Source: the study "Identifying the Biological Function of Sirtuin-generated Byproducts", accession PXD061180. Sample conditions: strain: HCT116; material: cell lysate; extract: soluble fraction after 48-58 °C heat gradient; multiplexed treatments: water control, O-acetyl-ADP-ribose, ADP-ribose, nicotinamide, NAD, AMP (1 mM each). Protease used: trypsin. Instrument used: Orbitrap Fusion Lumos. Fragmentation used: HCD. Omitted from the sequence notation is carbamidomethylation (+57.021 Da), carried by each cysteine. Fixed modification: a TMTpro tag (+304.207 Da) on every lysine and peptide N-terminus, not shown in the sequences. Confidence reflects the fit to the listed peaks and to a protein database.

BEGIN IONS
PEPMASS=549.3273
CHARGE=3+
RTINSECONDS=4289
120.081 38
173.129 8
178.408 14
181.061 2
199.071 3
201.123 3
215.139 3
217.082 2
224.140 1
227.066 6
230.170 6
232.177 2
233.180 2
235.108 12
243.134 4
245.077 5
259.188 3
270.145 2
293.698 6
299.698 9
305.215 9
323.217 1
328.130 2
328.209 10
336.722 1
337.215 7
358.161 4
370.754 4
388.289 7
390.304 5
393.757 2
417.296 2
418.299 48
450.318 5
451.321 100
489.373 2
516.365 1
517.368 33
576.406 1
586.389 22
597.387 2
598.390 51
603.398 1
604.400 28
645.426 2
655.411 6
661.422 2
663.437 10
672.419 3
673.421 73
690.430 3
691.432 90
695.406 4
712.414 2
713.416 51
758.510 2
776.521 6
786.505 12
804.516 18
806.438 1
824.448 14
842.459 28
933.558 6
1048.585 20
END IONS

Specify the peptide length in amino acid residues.
9 residues long.

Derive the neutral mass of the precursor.
1644.960 Da = 3 × (m/z − 1.00728).

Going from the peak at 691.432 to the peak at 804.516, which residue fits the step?
The two peaks differ by 113.084; this matches leucine or isoleucine (L/I), residue mass 113.084.

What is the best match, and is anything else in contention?
- LVSSIEDFK, 0.99

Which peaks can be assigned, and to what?
y1 = 451.321; y2 = 598.390; y2++ = 299.698; y3 = 713.416; y4 = 842.459; b1 = 418.299; b2 = 517.368; b3 = 604.400; b4 = 691.432; b5 = 804.516; b6 = 933.558; b7 = 1048.585; y3-H2O = 695.406; y4-H2O = 824.448; b3-H2O = 586.389; b4-H2O = 673.421; b5-H2O = 786.505; a1 = 390.304; a2 = 489.373; a3 = 576.406; a4 = 663.437; a5 = 776.521; internal SI-CO = 173.129; internal SI = 201.123; internal IE-CO = 215.139; internal ED-CO = 217.082; internal ED-H2O = 227.066; internal IE = 243.134; internal ED = 245.077; internal IED = 358.161; imm F = 120.081; cleaved tag = 305.215